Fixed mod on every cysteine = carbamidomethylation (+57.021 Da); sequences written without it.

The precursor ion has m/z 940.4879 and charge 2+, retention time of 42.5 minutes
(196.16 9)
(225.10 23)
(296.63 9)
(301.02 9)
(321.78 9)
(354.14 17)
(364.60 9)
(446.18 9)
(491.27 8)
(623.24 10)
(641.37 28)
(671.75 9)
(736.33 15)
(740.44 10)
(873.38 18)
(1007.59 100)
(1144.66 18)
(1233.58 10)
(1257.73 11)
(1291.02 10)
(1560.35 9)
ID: SHEGPDLHPAVVPLAQGR (0.90)
Modifications: none; Chemical formula: C82H130N26O25; Calculated mass: 1878.9700 Da; Share of listed intensity explained: 71%; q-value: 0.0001; From protein: Uncharacterized protein (NITMOv2_4574, A0A0K2GK18); Position in protein: 147-164; Organism: Nitrospira moscoviensis; Precursor neutral mass: 1878.961 Da
Fragment ions: y10 at 1007.59, y6 at 641.37, b2 at 225.10, b8 at 873.38, y11 at 1144.66, b3 at 354.14, b7 at 736.33, y12 at 1257.73, b6 at 623.24, y7 at 740.44

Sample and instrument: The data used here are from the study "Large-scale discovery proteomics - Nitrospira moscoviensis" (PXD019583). Organism: Nitrospira moscoviensis. Recorded for this sample: run type: fraction series; strain: M-1; genome: NZ_CP011801.1; material: cells; medium: NOB mineral salts medium with nitrite; setting: membrane bioreactor, steady state; extract: soluble protein fraction, high pH reversed-phase fractionated; fraction: high pH fraction 4. The protease here was trypsin. The experiment used Q Exactive as its mass spectrometer.